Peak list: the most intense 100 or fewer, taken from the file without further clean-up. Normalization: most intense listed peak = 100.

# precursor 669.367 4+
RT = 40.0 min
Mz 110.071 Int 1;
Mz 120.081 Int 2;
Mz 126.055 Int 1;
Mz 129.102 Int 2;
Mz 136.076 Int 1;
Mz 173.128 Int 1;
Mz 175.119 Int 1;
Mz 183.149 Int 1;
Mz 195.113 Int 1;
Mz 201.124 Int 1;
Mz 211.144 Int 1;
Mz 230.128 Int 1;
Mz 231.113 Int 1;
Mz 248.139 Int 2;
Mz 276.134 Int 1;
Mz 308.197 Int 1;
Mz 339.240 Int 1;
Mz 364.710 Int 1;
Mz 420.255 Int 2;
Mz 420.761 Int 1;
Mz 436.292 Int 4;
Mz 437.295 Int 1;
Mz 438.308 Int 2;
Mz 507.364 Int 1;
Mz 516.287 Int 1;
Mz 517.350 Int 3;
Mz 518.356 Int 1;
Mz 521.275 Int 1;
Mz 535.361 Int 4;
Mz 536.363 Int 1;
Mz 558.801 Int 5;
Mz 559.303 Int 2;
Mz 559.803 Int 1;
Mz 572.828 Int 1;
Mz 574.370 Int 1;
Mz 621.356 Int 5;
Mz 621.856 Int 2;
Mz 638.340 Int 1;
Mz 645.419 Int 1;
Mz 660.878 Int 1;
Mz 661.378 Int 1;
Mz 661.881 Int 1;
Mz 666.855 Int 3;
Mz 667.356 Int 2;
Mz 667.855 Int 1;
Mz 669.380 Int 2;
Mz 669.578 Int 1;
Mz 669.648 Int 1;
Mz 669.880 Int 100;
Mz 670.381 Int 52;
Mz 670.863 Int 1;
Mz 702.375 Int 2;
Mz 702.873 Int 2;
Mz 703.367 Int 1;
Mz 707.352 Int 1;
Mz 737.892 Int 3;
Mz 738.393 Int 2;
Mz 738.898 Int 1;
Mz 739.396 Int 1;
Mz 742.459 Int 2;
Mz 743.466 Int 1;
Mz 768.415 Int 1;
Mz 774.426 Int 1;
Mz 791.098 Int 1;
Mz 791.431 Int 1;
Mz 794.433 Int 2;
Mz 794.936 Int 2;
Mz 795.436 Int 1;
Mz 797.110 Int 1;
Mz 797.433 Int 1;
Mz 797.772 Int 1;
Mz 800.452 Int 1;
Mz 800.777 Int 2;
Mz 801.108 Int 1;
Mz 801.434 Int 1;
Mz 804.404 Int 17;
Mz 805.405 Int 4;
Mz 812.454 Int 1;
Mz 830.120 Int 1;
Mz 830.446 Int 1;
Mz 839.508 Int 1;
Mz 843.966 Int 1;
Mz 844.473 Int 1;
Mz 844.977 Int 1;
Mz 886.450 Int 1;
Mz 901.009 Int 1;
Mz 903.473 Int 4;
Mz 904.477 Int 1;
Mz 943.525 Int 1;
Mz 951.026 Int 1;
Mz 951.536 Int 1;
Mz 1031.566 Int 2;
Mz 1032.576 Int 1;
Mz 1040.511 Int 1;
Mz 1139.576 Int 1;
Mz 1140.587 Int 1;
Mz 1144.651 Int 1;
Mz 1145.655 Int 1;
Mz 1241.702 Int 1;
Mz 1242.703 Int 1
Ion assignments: 175.119 y1, 364.710 y7^2+, 638.340 y12^2+, 666.855 y13^2+, 702.375 y14^2+, 737.892 y15^2+, 794.433 y16^2+, 843.966 y17^2+, 951.026 y19^2+, 276.134 b2, 248.139 a2, 120.081 immonium F, 136.076 immonium Y, 667.356 y13^2+ 13C, 667.855 y13^2+ 13C2, 702.873 y14^2+ 13C, 738.393 y15^2+ 13C, 738.898 y15^2+ 13C2, 739.396 y15^2+ 13C3, 794.936 y16^2+ 13C, 795.436 y16^2+ 13C2, 844.473 y17^2+ 13C, 844.977 y17^2+ 13C2
Peptide candidates:
1. QFPSADKTLVLAAGGYVIDAARGTPR, 90%
Modified residues: none
Molecular formula: C119H192N34O36
Calculated mass: 2673.4238 Da
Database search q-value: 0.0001
Protein: LysM domain-containing protein (Amuc_0977, B2UQS4)
Location: 183-208
Precursor neutral mass: 2673.439 Da
Order taken from the database: Q1-F2, P3-K7, T8-L9, G15-D19, A20-P25

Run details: The sample is from Akkermansia muciniphila ATCC BAA-835. Sample conditions: strain: MucT (ATCC BAA-835); material: cells; medium: basal medium; treatment: vehicle control; time: 21 h. Peptides were produced with trypsin as the protease. MS instrument: Orbitrap Exploris 480 | fragmentation: HCD.